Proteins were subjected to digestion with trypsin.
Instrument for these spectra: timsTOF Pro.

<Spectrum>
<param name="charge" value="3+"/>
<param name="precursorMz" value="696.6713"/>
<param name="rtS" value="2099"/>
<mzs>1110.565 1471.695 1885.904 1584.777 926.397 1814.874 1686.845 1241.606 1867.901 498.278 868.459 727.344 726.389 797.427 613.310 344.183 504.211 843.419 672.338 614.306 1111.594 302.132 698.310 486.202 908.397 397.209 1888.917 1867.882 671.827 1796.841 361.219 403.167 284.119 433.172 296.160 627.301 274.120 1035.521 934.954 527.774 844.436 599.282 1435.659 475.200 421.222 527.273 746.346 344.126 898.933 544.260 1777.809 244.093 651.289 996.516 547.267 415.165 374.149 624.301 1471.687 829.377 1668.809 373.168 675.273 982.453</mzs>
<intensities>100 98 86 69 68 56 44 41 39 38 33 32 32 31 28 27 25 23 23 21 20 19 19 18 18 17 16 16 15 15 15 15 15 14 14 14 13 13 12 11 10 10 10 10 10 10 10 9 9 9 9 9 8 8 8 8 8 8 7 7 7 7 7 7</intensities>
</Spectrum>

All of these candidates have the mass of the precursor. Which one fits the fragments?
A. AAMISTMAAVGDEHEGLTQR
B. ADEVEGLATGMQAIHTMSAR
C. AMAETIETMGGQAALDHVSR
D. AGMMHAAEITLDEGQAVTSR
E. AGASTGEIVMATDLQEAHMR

Candidate C, AMAETIETMGGQAALDHVSR.

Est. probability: 99%
Peak identities:
  1110.565 y11
  1471.695 y14
  1885.904 y18
  1584.777 y15
  1814.874 y17
  1241.606 y12
  1867.901 y18-H2O
  498.278 y4
  868.459 y8
  727.344 y14-H2O²⁺
  726.389 y6
  797.427 y7
  613.310 y5
  344.183 ETI internal
  504.211 b5
  843.419 y16²⁺
  302.132 AET internal
  486.202 b5-H2O
  671.827 y13²⁺
  1796.841 y17-H2O
  361.219 y3
  403.167 b4
  433.172 MAET internal
  274.120 b3
  1035.521 y10-H2O
  934.954 y18-NH3²⁺
  527.774 y10²⁺ 13C
  599.282 b6-H2O
  527.273 y10²⁺
  746.346 b7
  898.933 y17-H2O²⁺
  996.516 y9
  547.267 y11-NH3²⁺
  374.149 MGGQ internal
  829.377 b8-H2O
  1668.809 y16-NH3